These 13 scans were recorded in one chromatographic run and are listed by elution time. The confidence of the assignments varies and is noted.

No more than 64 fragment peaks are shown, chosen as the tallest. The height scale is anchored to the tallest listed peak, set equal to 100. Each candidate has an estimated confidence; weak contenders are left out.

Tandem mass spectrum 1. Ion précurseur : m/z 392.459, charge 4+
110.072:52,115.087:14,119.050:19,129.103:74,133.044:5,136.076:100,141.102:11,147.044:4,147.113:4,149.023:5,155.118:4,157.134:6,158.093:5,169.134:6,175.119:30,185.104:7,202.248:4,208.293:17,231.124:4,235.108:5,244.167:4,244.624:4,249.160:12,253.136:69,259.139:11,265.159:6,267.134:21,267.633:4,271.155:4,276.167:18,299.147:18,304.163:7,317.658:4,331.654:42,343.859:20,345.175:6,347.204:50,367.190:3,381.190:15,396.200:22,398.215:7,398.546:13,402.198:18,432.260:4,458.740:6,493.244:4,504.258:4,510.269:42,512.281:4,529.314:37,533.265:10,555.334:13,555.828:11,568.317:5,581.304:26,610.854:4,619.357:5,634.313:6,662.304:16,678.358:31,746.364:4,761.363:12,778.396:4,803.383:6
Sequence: [Formyl]-RNPHEVKPAYATR
Confidence: high
Other candidates: none close
Interpreted peaks: y1 175.119, y2 276.167, y3 347.204, y4 510.269, y5 581.304, y6 678.358, b1 185.104, b2 299.147, b3 396.200, b4 533.265, b4(2+) 267.134, b5 662.304, b5(2+) 331.654, b6 761.363, b6(2+) 381.190, y1-NH3 158.093, y2-NH3 259.139, y4-NH3 493.244, a2 271.155, internal-AY 235.108, immonium H 110.072, immonium Y 136.076

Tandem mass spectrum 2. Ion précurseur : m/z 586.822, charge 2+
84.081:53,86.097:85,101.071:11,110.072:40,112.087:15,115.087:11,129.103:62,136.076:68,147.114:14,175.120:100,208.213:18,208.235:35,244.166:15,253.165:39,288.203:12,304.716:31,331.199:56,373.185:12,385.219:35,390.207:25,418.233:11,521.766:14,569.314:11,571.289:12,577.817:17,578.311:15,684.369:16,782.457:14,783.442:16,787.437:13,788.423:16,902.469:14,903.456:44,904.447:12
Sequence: LRDGQ[Deamidated]LVSQR
Confidence: high
Other candidates: none close
Interpreted peaks: y1 175.120, y3 390.207, y7 788.423, y8 903.456, b3 385.219, b5 571.289, b6 684.369, b7 783.442, y3-NH3 373.185, y9-NH3(2+) 521.766, b2-NH3 253.165, precursor-H2O(2+) 577.817, precursor-NH3(2+) 578.311, immonium L/I 86.097, immonium Q 101.071, immonium R-NH3 112.087

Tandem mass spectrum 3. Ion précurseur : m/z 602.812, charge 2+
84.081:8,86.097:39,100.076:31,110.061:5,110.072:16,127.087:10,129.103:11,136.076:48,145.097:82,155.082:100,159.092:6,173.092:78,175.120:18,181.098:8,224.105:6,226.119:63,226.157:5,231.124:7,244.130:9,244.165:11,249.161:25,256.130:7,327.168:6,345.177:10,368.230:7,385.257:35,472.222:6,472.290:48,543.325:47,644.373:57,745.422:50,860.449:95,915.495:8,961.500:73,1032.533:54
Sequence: ATATS[Formyl]TTASPLR
Confidence: high
Other candidates: none close
Interpreted peaks: y1 175.120, y3 385.257, y4 472.290, y5 543.325, y6 644.373, y7 745.422, y8 860.449, y9 961.500, y10 1032.533, b2 173.092, b3 244.130, b4 345.177, y3-NH3 368.230, b2-H2O 155.082, b3-H2O 226.119, b4-H2O 327.168, a2 145.097, internal-ASP 256.130, immonium L/I 86.097

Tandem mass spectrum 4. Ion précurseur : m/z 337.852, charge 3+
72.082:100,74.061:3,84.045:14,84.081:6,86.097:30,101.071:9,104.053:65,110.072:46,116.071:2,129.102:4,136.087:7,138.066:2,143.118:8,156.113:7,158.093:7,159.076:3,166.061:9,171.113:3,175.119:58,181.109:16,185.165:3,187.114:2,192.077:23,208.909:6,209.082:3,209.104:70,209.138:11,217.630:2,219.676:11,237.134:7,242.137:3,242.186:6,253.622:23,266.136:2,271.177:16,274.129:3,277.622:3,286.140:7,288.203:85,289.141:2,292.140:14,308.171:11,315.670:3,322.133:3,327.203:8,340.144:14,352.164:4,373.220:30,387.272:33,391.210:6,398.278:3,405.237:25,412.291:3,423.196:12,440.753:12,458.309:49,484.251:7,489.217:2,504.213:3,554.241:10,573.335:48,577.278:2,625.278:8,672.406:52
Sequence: MAHVDAVIR
Confidence: very high
Other candidates: none close
Interpreted peaks: y1 175.119, y2 288.203, y3 387.272, y4 458.309, y5 573.335, y6 672.406, y7(2+) 405.237, y8(2+) 440.753, b3 340.144, b5 554.241, b5(2+) 277.622, b6 625.278, y1-NH3 158.093, y2-NH3 271.177, b3-H2O 322.133, internal-AV-CO 143.118, internal-AV 171.113, internal-AH-CO 181.109, internal-AH 209.104, internal-HV 237.134, internal-VDA 286.140, internal-AHV 308.171, internal-HVD 352.164, internal-AHVD 423.196, immonium V 72.082, immonium L/I 86.097, immonium M 104.053, immonium H 110.072

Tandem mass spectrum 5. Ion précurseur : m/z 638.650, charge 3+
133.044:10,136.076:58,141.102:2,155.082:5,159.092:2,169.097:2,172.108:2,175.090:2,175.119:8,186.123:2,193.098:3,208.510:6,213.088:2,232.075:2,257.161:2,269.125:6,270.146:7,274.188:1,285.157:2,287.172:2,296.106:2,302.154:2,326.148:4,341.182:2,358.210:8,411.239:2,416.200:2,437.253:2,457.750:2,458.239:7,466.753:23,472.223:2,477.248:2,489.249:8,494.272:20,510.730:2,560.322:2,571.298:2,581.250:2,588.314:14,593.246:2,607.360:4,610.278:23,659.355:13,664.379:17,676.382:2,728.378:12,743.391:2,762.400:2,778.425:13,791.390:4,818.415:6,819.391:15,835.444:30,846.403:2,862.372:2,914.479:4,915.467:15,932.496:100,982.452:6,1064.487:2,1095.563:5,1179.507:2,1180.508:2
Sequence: [Carbamidomethyl]-TKAMVAC[Carbamidomethyl]YPGNGLGYVR
Confidence: low
Other candidates: TK[Carbamidomethyl]AMVAC[Carbamidomethyl]YPGNGLGYVR, very low
The doubt is over which residue is modified.
Interpreted peaks, taking the likeliest candidate: y1 175.119, y2 274.188, y3 437.253, y4 494.272, y5 607.360, y6 664.379, y7 778.425, y8 835.444, y9 932.496, y9(2+) 466.753, y10 1095.563, b2 287.172, b3 358.210, b4 489.249, b5 588.314, b6 659.355, b7 819.391, b8 982.452, y2-NH3 257.161, y4-NH3 477.248, y8-NH3 818.415, y9-NH3 915.467, y9-NH3(2+) 458.239, b2-NH3 270.146, b3-NH3 341.182, b4-NH3 472.223, b5-NH3 571.298, a5 560.322, a7 791.390, internal-PG 155.082, internal-AC[Carbamidomethyl] 232.075, internal-PGN 269.125, internal-NGL 285.157, internal-AMV 302.154, internal-PGNG 326.148, immonium C(cam) 133.044, immonium Y 136.076

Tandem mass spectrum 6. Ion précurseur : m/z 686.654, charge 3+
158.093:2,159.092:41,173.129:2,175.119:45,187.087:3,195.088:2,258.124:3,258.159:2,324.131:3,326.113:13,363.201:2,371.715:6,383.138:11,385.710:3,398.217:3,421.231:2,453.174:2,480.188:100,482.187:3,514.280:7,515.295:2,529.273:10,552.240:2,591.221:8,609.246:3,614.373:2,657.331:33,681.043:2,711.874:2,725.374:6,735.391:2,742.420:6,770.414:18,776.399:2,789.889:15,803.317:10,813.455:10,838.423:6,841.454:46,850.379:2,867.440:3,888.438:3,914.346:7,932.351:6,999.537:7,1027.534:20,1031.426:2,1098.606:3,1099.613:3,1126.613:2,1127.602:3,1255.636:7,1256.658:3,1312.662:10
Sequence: SIRGDQIAWVEGHEPGC[Trioxidation]R
Confidence: high
Other candidates: none close
Interpreted peaks: y1 175.119, y2 326.113, y3 383.138, y4 480.188, y7 803.317, y8 932.351, y9 1031.426, y10(2+) 609.246, b5 529.273, b6 657.331, b7 770.414, b7(2+) 385.710, b8 841.454, b8(2+) 421.231, b9 1027.534, b10 1126.613, b11 1255.636, b12 1312.662, b13(2+) 725.374, b14(2+) 789.889, b15(2+) 838.423, y1-NH3 158.093, y5-H2O 591.221, y8-H2O 914.346, a2 173.129, a7 742.420, a8 813.455, a9 999.537, a10 1098.606, internal-GH 195.088, internal-AW 258.124, internal-EGH 324.131, internal-EGHE 453.174, immonium W 159.092, a10 isotope 1099.613

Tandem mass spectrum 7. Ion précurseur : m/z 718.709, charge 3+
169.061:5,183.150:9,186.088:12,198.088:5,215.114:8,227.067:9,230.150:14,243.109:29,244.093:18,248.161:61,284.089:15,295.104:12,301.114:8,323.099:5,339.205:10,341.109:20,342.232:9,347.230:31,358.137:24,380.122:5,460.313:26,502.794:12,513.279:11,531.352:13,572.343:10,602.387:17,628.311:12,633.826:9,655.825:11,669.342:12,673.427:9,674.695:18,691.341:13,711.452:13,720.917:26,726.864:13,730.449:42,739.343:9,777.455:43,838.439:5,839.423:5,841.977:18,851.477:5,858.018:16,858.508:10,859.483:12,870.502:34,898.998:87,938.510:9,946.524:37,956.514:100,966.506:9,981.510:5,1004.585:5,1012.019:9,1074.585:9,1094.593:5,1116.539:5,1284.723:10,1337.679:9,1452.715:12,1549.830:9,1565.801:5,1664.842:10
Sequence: GGQDGGELRPLQSEGAAALVTK
Confidence: very high
Other candidates: none close
Interpreted peaks: y2 248.161, y3 347.230, y4 460.313, y5 531.352, y6 602.387, y7 673.427, y8 730.449, y9 859.483, y10 946.524, y11 1074.585, y13 1284.723, y14(2+) 720.917, y15(2+) 777.455, y16(2+) 841.977, y18(2+) 898.998, y19(2+) 956.514, b3 243.109, b4 358.137, y2-H2O 230.150, y20-NH3(2+) 1012.019, b4-NH3 341.109, a3 215.114, internal-GQ 186.088, internal-QD 244.093, internal-GQD 301.114, internal-PLQ 339.205

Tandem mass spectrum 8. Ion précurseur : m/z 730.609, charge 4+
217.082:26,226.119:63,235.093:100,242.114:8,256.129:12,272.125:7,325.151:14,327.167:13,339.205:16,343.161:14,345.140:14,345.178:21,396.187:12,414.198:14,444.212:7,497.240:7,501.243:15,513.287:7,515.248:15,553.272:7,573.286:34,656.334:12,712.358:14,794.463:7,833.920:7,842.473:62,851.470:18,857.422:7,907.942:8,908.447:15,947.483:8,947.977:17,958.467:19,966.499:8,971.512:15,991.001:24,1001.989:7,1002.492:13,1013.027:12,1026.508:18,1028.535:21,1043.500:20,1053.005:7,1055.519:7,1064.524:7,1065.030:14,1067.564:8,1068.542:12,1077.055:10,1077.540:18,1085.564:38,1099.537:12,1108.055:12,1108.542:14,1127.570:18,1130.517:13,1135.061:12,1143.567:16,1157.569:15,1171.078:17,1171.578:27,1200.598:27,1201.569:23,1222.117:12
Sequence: ATATSTTASPLRDGFGGQDGGELRPLQSE
Confidence: high
Other candidates: none close
Interpreted peaks: y2 235.093, y5 573.286, y7 842.473, y8 971.512, y9 1028.535, y10 1085.564, y11 1200.598, y20(2+) 1064.524, y21(2+) 1108.055, y22(2+) 1143.567, b4 345.178, b11 1002.492, y2-H2O 217.082, y3-H2O 345.140, y6-NH3 712.358, y10-H2O 1067.564, y10-NH3 1068.542, y20-H2O(2+) 1055.519, y21-NH3(2+) 1099.537, y22-NH3(2+) 1135.061, b3-H2O 226.119, b4-H2O 327.167, b5-H2O 414.198, b6-H2O 515.248, internal-ASP 256.129, internal-PLQ 339.205, y20(2+) isotope 1065.030

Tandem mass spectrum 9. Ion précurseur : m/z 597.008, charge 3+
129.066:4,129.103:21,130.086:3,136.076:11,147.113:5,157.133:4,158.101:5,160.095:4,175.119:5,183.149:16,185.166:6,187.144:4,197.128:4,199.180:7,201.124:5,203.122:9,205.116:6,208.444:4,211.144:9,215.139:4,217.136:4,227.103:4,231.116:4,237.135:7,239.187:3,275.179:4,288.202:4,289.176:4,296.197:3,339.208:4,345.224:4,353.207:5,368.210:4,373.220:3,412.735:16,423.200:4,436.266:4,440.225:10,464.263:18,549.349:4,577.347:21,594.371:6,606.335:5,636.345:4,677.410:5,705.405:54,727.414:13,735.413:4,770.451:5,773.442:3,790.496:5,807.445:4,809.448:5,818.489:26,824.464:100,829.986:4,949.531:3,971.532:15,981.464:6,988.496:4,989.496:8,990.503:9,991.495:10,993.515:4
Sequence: VHGGLLQIFPEGRPVVA
Confidence: high
Other candidates: none close
Interpreted peaks: y7 727.414, y8 824.464, y8(2+) 412.735, y9 971.532, b2 237.135, b5 464.263, b6 577.347, b6(2+) 289.176, b7 705.405, b7(2+) 353.207, b8 818.489, y8-NH3 807.445, a5 436.266, a6 549.349, a7 677.410, a8 790.496, internal-PV 197.128, internal-PE 227.103, internal-PVV 296.197, internal-PEGR 440.225, internal-PEGRPV 636.345

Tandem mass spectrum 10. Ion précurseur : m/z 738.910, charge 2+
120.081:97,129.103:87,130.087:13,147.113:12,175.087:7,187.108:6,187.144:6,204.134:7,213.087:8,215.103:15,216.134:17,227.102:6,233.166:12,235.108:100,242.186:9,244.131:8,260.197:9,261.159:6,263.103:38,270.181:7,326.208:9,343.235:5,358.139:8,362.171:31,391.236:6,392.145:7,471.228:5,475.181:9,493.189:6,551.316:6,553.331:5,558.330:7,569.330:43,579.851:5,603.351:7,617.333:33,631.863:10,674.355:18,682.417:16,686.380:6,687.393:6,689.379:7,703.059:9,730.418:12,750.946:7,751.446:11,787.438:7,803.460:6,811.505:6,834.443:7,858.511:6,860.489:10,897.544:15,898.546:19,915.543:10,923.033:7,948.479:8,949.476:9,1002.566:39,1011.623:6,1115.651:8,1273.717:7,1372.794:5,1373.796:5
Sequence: VDFLSK[Carbamidomethyl]LPEMLK
Confidence: low
Other candidates: VDFLSKLPE[Carbamidomethyl]MLK, very low
The doubt is over which residue is modified.
Interpreted peaks, taking the likeliest candidate: y1 147.113, y2 260.197, y3 391.236, y5 617.333, y6 730.418, y7 915.543, y8 1002.566, y9 1115.651, y9(2+) 558.330, y10(2+) 631.863, y11(2+) 689.379, b2 215.103, b3 362.171, b7 860.489, y1-H2O 129.103, y1-NH3 130.087, y2-H2O 242.186, a2 187.108, internal-LPEM 471.228, immonium F 120.081

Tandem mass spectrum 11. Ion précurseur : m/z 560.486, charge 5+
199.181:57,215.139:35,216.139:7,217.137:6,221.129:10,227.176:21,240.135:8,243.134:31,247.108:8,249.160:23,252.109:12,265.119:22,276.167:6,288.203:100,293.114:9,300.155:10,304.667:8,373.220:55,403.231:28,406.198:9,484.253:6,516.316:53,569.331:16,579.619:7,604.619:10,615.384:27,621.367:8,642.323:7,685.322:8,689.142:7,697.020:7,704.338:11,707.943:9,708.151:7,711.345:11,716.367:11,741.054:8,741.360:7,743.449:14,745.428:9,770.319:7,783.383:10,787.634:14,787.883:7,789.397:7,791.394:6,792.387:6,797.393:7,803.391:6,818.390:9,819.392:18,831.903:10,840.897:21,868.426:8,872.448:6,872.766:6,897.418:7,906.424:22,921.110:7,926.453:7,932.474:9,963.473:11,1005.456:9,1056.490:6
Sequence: HNMLGGC[Carbamidomethyl]PKERAEISMLEGAVLDIR isolated at M+2
Confidence: very high
Other candidates: none close
Interpreted peaks: y2 288.203, y3 403.231, y4 516.316, y5 615.384, y7 743.449, b2 252.109, b7 770.319, b14(2+) 797.393, b15(2+) 840.897, b16(2+) 906.424, b16(3+) 604.619, b17(3+) 642.323, b18(3+) 685.322, b19(3+) 704.338, b15-H2O(2+) 831.903, b16-H2O(2+) 897.418, internal-LEG 300.155

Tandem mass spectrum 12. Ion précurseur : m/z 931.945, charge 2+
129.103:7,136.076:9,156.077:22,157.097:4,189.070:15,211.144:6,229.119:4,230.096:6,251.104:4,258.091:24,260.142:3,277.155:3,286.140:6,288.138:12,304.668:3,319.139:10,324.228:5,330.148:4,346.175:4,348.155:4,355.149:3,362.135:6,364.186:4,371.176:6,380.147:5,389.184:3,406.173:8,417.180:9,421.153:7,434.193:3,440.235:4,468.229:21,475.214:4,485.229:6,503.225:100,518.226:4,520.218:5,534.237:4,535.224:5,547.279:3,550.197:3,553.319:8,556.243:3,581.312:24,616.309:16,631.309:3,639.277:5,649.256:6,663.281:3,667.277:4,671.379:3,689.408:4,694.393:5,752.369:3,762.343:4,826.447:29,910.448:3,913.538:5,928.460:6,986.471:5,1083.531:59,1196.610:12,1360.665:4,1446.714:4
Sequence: MGVESYLPC[Carbamidomethyl]PLLPSYH
Confidence: very high
Other candidates: none close
Interpreted peaks: y1 156.077, y2 319.139, y3 406.173, y4 503.225, y5 616.309, y7 826.447, y8 986.471, y9 1083.531, y10 1196.610, y12 1446.714, b2 189.070, b3 288.138, b4 417.180, b6 667.277, b12 1360.665, b7-H2O 762.343, a3 260.142, a4 389.184, a6 639.277, internal-GV-CO 129.103, internal-GV 157.097, internal-LP 211.144, internal-VE 229.119, internal-PC[Carbamidomethyl]-CO 230.096, internal-SY 251.104, internal-PC[Carbamidomethyl] 258.091, internal-YL 277.155, internal-GVE 286.140, internal-PLL 324.228, internal-PSY-H2O 330.148, internal-SYL-H2O 346.175, internal-PSY 348.155, internal-ESY-H2O 362.135, internal-SYL 364.186, internal-LPC[Carbamidomethyl] 371.176, internal-ESY 380.147, internal-LPC[Carbamidomethyl]P 468.229, internal-YLPC[Carbamidomethyl] 534.237, internal-PC[Carbamidomethyl]PLL 581.312, internal-PLLPSY 671.379, immonium Y 136.076

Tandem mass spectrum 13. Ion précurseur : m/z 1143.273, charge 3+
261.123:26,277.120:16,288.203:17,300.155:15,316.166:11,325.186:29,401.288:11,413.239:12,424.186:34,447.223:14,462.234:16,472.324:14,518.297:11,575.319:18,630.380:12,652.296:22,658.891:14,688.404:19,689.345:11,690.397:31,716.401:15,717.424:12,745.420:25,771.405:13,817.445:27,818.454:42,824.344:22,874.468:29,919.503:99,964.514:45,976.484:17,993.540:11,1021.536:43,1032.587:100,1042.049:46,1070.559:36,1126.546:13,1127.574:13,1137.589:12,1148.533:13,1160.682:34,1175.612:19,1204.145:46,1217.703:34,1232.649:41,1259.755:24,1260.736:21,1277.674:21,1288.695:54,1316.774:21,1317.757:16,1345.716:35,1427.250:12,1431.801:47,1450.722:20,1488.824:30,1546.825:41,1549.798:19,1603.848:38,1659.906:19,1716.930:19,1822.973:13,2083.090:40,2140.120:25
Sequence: [Carbamidomethyl]-KFELGLEFPNLPYYIDGDVKLTQSMAIIR
Confidence: low
Other candidates: K[Carbamidomethyl]FELGLEFPNLPYYIDGDVKLTQSMAIIR, very low
The doubt is over which residue is modified.
Interpreted peaks, taking the likeliest candidate: y2 288.203, y3 401.288, y4 472.324, y6 690.397, y7 818.454, y8 919.503, y9 1032.587, y10 1160.682, y11 1259.755, y11(2+) 630.380, y13 1431.801, y13(2+) 716.401, y14 1546.825, y15 1659.906, y16 1822.973, y18 2083.090, y18(2+) 1042.049, y21(2+) 1204.145, y22(2+) 1277.674, y25(2+) 1427.250, b3 462.234, b4 575.319, b6 745.420, b7 874.468, b8 1021.536, b11 1345.716, b2-NH3 316.166, a8 993.540, precursor-NH3(3+) 1137.589, internal-PY 261.123, internal-FE 277.120, internal-ELG 300.155, internal-PNL 325.186, internal-ELGL 413.239, internal-PYY 424.186, internal-FELG 447.223, internal-PYYID 652.296

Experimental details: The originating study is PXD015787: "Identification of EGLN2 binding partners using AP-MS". Derived from Homo sapiens. Sample conditions: material: cell lysate GST pull-down; extract: GST affinity purification, tryptic peptides. Protein cleavage by trypsin. Recorded with HCD fragmentation (instrument: Q Exactive).